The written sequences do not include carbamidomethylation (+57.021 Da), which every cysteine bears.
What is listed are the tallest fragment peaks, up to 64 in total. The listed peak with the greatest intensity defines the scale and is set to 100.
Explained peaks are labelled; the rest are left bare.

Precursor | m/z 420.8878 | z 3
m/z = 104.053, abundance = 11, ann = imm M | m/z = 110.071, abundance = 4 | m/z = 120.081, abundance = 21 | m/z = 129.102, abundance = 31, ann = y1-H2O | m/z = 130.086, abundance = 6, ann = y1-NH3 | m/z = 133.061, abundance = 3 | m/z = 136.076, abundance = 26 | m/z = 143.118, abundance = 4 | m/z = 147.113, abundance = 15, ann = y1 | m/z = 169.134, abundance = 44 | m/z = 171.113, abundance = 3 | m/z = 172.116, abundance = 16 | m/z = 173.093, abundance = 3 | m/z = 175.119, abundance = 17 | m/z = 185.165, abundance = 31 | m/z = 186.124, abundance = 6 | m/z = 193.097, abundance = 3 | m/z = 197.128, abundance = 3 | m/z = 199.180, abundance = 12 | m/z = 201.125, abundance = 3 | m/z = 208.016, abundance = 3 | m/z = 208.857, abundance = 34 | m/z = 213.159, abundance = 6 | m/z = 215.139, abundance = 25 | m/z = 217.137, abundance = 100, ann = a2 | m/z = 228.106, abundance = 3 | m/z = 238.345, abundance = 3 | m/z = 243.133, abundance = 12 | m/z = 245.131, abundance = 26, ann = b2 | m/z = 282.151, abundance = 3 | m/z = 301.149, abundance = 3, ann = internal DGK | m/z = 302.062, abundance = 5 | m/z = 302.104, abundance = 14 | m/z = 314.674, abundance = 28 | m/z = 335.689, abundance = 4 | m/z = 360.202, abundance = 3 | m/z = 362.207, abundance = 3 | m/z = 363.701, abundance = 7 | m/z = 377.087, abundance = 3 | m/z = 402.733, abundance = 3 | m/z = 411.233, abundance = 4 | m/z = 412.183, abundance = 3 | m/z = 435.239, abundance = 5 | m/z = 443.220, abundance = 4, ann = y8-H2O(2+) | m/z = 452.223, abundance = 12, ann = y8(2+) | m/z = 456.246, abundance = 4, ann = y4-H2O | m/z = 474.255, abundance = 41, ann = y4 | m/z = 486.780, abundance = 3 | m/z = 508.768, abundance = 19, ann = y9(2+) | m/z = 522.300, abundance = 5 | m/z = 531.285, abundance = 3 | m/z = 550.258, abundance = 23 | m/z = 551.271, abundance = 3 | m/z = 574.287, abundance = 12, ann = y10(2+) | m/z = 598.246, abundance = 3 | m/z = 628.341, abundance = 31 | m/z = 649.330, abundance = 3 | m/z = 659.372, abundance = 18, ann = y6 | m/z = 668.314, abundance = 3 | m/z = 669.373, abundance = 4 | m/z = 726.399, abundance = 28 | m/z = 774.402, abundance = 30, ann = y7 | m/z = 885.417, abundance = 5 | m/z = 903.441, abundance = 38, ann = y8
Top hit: IMIEDGKPTEK
Conf.: 0.99
PTMs: none | Molecular formula: C54H93N13O19S | Mass error: -1.2 ppm | Protein: SAM-dependent methyltransferase (BSQ49_08265, A0A3Q8CKK2) | Species: Liquorilactobacillus hordei | Observed mass: 1259.642 Da

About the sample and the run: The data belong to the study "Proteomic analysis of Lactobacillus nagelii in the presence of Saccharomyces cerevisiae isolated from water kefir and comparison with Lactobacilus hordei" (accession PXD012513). The sample: organism: Liquorilactobacillus hordei; strain: TMW 1.1822; material: whole culture cells; treatment: none (single culture); time: 10 hour; medium: water kefir medium. Cleavage enzyme: trypsin. Spectra were acquired by HCD fragmentation; the instrument was Q Exactive HF.